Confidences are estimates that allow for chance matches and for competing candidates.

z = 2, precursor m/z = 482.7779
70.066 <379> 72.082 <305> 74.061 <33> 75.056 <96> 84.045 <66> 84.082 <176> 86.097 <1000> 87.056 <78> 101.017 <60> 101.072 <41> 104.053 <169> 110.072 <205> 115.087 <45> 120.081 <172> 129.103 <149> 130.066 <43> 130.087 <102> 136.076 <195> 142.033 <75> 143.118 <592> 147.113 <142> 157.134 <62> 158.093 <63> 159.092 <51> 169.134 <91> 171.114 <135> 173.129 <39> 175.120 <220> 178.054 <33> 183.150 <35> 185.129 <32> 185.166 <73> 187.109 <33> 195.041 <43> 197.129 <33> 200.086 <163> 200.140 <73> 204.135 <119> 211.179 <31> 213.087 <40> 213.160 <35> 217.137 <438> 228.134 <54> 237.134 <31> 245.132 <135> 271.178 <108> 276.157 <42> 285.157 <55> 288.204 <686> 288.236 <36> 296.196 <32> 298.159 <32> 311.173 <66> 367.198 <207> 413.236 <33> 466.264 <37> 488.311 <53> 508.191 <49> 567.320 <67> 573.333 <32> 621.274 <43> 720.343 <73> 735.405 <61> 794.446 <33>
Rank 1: GINLTVYGK (0.99)
PTMs: none | Monoisotopic mass: 963.5389 Da | Mass error: +2.4 ppm | Explained intensity: 44% | Cleavages seen: 7 of 8 | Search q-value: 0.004 | Taxon: Mus musculus | Measured neutral mass: 963.541 Da
Identified fragments: immonium L/I (86.097), a2 (143.118), immonium V (72.082), y3 (367.198), immonium Y (136.076), immonium K-17 (84.082), y1-18 (129.103), y1 (147.113), b2 (171.114), y2 (204.135), y1-17 (130.087), immonium N (87.056), y5 (567.320), b3 (285.157), y4 (466.264), y7 (794.446), immonium T (74.061), y2-17 (187.109)

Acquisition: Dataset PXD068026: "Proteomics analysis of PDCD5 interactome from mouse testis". Origin (species): Mus musculus. PDCD5 immunoprecipitation from testis; SDS-PAGE, in-gel reduction, alkylation and trypsin digestion; C18 StageTip cleanup; nano-LC on 25 cm C18 column, 30 min gradient; Q Exactive Plus, HCD, data-dependent acquisition. Recorded for this sample: material: testis; genotype: wild type; extract: PDCD5 immunoprecipitate. Proteolysis: trypsin. Spectra were acquired on Q Exactive Plus. The software merged each recognised isotope cluster into one peak at charge 1.